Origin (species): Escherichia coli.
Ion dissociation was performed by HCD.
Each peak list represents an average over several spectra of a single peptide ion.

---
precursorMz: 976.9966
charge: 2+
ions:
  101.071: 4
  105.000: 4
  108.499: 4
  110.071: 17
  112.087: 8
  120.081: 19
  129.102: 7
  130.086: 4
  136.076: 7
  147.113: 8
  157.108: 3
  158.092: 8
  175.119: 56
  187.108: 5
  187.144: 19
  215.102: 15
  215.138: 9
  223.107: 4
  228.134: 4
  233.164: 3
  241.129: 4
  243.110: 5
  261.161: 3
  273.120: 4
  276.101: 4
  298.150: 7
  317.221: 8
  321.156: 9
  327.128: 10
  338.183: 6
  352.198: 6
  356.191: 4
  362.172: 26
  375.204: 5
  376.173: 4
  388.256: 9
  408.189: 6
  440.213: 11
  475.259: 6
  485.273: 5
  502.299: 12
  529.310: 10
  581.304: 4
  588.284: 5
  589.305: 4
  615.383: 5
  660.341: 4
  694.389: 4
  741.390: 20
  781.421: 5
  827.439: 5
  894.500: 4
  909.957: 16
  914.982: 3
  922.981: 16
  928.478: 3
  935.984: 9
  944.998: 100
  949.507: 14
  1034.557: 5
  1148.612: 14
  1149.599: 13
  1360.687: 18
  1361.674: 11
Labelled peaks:
944.998,precursor-CH4SO++
175.119,y1
741.390,b7
187.144,a2
1360.687,y13-CH4SO
1148.612,y11-CH4SO
1149.599,y11-CH4SO isotope
1361.674,y13-CH4SO isotope
327.128,int(PDN)
529.310,b5
215.138,b2
321.156,y2-NH3
112.087,imm(R-NH3)
158.092,y1-NH3
136.076,imm(Y)
338.183,y2
408.189,y3-NH3
1034.557,y10-CH4SO
781.421,y7
581.304,y5
894.500,y8
694.389,y6
157.108,y1-H2O
Hits:
#1 TIGTRPDNGM[+15.9949]LSLGVSYR	99%
Molecular formula: C82H137N25O28S; Monoisotopic mass: 1951.9786 Da; Share of listed intensity explained: 53%; Protein: Outer membrane protein A (ompA, P0A910); Protein's organism: Escherichia coli; Stretches of unproven order: T1-I2, G3-R5, P6-D7, N8-M10, G14-S16